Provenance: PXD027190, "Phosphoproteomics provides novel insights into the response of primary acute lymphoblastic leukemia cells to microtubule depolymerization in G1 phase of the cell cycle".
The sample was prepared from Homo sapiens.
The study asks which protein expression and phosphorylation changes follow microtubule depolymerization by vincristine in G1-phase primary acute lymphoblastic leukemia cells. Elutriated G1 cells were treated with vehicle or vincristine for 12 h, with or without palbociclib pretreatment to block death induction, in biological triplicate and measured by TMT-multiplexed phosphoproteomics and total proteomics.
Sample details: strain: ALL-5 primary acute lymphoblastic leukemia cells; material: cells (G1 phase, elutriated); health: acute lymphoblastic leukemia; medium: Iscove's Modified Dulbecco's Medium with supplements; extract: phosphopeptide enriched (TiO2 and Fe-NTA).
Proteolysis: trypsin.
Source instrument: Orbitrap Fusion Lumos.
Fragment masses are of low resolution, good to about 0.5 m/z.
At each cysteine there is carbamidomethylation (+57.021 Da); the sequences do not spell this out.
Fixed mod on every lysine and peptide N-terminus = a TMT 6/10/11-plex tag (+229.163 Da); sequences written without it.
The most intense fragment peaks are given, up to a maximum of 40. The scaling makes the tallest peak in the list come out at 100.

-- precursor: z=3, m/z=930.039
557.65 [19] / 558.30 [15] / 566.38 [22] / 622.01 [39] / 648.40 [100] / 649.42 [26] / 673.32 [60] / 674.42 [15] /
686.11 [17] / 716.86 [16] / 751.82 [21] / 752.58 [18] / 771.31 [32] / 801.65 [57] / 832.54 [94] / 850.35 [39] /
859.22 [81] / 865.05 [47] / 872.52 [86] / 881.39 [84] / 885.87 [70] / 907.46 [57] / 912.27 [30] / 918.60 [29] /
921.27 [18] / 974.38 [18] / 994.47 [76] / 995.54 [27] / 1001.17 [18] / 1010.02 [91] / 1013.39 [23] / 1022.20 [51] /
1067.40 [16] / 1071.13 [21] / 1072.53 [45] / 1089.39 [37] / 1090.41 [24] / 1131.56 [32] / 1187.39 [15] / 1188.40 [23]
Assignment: DS[Phospho]GSDGEDDVNEQHSGSDTGSVER [0.45] / DSGS[Phospho]DGEDDVNEQHSGSDTGSVER [0.45]
Same sequence; the site is what is uncertain.
From protein: Protein IWS1 homolog (IWS1, Q96ST2)
Position in protein: 24-47
Protein's organism: Homo sapiens
What each peak is (best match):
557.65 [19] "unknown" / 558.30 [15] "b4-H3PO4" / 566.38 [22] "y11 2+" / 622.01 [39] "unknown" / 648.40 [100] "y6" / 649.42 [26] "y6 isotope" / 673.32 [60] "b5-H3PO4 or y19 3+" / 674.42 [15] "unknown" /
686.11 [17] "unknown" / 716.86 [16] "unknown" / 751.82 [21] "y14 2+" / 752.58 [18] "unknown" / 771.31 [32] "b5" / 801.65 [57] "y15 2+" / 832.54 [94] "unknown" / 850.35 [39] "y8" /
859.22 [81] "y16 2+" / 865.05 [47] "unknown" / 872.52 [86] "unknown" / 881.39 [84] "unknown" / 885.87 [70] "unknown" / 907.46 [57] "y9" / 912.27 [30] "unknown" / 918.60 [29] "unknown" /
921.27 [18] "unknown" / 974.38 [18] "b8-H3PO4" / 994.47 [76] "y10" / 995.54 [27] "y10 isotope" / 1001.17 [18] "unknown" / 1010.02 [91] "unknown" / 1013.39 [23] "b17 2+" / 1022.20 [51] "b18-H3PO4 2+" /
1067.40 [16] "y20 2+" / 1071.13 [21] "b18 2+" / 1072.53 [45] "b19-H3PO4 2+ or b8" / 1089.39 [37] "b9-H3PO4" / 1090.41 [24] "b9-H3PO4 isotope" / 1131.56 [32] "y11" / 1187.39 [15] "b9" / 1188.40 [23] "unknown"